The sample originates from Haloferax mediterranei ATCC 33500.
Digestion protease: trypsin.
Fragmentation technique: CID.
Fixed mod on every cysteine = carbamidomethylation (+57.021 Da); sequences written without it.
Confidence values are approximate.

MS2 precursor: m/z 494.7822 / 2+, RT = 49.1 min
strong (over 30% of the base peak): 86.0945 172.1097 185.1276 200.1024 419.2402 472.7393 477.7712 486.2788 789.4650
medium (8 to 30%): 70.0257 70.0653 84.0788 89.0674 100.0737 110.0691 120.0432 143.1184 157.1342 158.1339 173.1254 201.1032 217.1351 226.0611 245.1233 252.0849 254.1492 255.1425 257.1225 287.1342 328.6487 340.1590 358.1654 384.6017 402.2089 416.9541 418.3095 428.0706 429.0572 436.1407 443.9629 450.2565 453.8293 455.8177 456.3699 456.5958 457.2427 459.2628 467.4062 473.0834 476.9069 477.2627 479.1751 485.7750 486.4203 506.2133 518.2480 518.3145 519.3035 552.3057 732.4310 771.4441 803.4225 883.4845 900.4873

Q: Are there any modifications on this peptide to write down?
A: No, nothing to report.

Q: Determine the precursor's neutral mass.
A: 987.550 Da, which is the difference m/z − 1.00728 multiplied by 2.

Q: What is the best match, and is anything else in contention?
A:
- AQGTLVFPR - 0.99

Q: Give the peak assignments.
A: y3 at 419.2402, y4 at 518.3145, y6 at 732.4310, y7 at 789.4650, y8++ at 459.2628, b2 at 200.1024, b3 at 257.1225, b4 at 358.1654, y2-NH3 at 255.1425, y3-NH3 at 402.2089, y7-H2O at 771.4441, y8-NH3 at 900.4873, y8-H2O++ at 450.2565, b4-H2O at 340.1590, b6-H2O at 552.3057, a2 at 172.1097, precursor-H2O++ at 485.7750, precursor-NH3++ at 486.2788, internal QGT at 287.1342, Imm-P at 70.0653, Imm-L/I at 86.0945, b2 13C at 201.1032